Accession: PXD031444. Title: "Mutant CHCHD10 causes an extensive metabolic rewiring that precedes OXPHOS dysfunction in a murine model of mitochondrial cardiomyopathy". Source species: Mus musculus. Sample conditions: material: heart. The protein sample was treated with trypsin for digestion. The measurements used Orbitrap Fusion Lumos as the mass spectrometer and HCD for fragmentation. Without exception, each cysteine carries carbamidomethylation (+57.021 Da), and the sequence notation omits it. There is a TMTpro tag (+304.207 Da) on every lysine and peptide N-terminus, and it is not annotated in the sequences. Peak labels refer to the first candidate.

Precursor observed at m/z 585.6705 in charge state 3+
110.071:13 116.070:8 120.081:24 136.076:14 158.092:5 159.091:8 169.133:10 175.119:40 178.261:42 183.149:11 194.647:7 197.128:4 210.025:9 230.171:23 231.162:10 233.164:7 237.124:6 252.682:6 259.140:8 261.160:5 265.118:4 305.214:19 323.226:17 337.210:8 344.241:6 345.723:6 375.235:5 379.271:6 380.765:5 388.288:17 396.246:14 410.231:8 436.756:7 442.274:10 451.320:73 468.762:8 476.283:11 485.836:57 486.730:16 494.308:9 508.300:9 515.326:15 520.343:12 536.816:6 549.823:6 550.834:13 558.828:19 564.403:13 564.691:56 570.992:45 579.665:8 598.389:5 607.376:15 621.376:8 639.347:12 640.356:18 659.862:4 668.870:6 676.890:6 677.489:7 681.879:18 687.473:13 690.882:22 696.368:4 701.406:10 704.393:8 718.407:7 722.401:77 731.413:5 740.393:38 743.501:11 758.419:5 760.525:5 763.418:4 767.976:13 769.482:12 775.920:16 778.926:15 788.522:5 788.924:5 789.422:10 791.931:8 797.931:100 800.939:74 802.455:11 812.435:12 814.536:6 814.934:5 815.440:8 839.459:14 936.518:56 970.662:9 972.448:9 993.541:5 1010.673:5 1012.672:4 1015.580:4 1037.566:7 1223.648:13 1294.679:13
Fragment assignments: y1 = 175.119 | y3 = 375.235 | y4 = 476.283 | y5 = 639.347 | y6 = 740.393 | y7 = 839.459 | y8 = 936.518 | y8 2+ = 468.762 | y9 = 1037.566 | y10 = 1223.648 | y11 = 1294.679 | b1 2+ = 231.162 | b6 2+ = 508.300 | b7 2+ = 558.828 | b8 2+ = 640.356 | b9 2+ = 690.882 | y1-NH3 = 158.092 | y2-NH3 = 259.140 | b2-NH3 = 515.326 | b3-NH3 = 701.406 | b4-NH3 = 802.455 | b7-H2O 2+ = 549.823 | b9-H2O 2+ = 681.879 | b10-H2O 2+ = 731.413 | p-H2O 3+ = 579.665 | Y immonium = 136.076 | W immonium = 159.091 | cleaved tag = 305.214
Hits: {"RAWTPVTYTVTR": "99%"}
Calculated monoisotopic mass: 1753.9800 Da
Intensity explained: 28%
Backbone bonds with an ion: 10 of 11
Taxon: Mus musculus
Observed mass: 1753.990 Da